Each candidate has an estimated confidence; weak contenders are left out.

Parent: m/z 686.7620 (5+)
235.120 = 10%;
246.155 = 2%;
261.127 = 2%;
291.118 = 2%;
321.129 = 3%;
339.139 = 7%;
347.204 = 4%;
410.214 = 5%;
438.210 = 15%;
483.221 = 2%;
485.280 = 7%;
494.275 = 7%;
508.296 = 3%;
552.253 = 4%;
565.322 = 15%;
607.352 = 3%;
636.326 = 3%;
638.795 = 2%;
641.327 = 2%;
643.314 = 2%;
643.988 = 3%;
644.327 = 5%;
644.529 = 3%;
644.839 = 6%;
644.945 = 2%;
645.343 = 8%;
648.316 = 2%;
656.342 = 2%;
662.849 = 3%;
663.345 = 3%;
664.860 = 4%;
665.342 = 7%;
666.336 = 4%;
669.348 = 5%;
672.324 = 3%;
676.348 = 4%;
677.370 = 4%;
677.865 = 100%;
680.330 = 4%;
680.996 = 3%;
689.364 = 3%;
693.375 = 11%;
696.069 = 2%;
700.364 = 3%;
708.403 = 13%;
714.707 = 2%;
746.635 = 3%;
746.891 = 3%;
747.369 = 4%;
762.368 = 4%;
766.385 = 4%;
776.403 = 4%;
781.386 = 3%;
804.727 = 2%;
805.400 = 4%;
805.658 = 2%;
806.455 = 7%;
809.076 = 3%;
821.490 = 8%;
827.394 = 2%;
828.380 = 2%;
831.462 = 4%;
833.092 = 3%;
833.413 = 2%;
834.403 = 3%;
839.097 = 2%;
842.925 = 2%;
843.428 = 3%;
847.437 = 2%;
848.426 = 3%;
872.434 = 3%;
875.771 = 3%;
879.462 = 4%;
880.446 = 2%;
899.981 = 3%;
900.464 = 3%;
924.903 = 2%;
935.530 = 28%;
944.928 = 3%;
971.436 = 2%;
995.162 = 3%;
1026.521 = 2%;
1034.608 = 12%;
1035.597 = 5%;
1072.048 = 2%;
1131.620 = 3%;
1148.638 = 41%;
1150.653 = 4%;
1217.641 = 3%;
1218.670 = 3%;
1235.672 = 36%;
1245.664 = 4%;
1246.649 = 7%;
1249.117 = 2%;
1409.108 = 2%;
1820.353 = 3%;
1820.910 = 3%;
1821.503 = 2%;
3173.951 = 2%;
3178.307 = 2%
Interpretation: VLPHPNRIQAGEIGEMKDGVPEGAQLQGPVHR
Match probability: 0.60
Also possible: another sequence or form (prob. 0.40)
Interpreted peaks: y5+ = 565.322, y6+ = 693.375, y12++ M+1 = 645.343, y7+ = 806.455, y12++ = 644.839, y30^5 = 644.327, y6-NH3+ = 676.348, y30^5 M+1 = 644.529, y4+ = 508.296, b23+++ = 809.076, y28+++ = 995.162, y12-NH3++ = 636.326, b20+++ = 714.707, b6-NH3+ = 641.327

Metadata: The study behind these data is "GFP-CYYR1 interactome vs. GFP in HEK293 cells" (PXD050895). This sample is of Homo sapiens origin. Protease for the digest: trypsin. Which instrument and fragmentation? Q Exactive HF-X and HCD.